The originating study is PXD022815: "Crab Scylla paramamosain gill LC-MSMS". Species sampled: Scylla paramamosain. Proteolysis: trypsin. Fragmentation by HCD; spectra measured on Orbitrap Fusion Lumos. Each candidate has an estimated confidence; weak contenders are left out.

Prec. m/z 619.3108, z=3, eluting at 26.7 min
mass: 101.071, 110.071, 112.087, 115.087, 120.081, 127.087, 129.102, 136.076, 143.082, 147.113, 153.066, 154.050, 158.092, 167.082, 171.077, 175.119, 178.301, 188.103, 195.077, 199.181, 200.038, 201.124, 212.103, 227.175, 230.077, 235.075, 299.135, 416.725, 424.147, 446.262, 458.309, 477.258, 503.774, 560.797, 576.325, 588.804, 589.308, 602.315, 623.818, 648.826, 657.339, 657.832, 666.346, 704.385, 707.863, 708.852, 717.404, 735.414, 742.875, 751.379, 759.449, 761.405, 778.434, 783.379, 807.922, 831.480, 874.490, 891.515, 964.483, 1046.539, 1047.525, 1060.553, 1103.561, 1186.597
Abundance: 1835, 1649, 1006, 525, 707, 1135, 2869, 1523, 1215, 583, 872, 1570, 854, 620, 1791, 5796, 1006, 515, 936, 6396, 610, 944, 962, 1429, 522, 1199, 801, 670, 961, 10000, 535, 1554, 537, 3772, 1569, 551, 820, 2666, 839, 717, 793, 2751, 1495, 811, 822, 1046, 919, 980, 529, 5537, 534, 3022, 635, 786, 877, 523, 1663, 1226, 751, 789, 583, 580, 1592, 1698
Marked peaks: 446.262 is y7^2 | 199.181 is a2 | 175.119 is y1 | 560.797 is y10^2 | 761.405 is y6-NH3 | 101.071 is immonium Q | 874.490 is y7-NH3 | 1103.561 is y10-NH3 | 576.325 is y4-NH3 | 477.258 is y3-NH3 | 136.076 is immonium Y | 227.175 is b2 | 891.515 is y7 | 235.075 is int. SM(+15.99) | 112.087 is immonium R-NH3 | 201.124 is int. IS | 158.092 is y1-NH3 | 589.308 is b5 | 704.385 is y5-NH3 | 1046.539 is y9-NH3 | 778.434 is y6 | 503.774 is y8^2 | 230.077 is int. GGD
Putative IDs:
1) IISM(+15.99)QM(+15.99)GGDLGQVYRR: 90%
Modifications: oxidation on M4 and oxidation on M6; Chemical formula: C77H130N24O25S2; Monoisotopic mass: 1854.9080 Da; Error: +1.4 ppm; Matched intensity: 52%; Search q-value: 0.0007; Precursor neutral mass: 1854.911 Da; Order not shown by the fragments: S3-Q5, G11-R15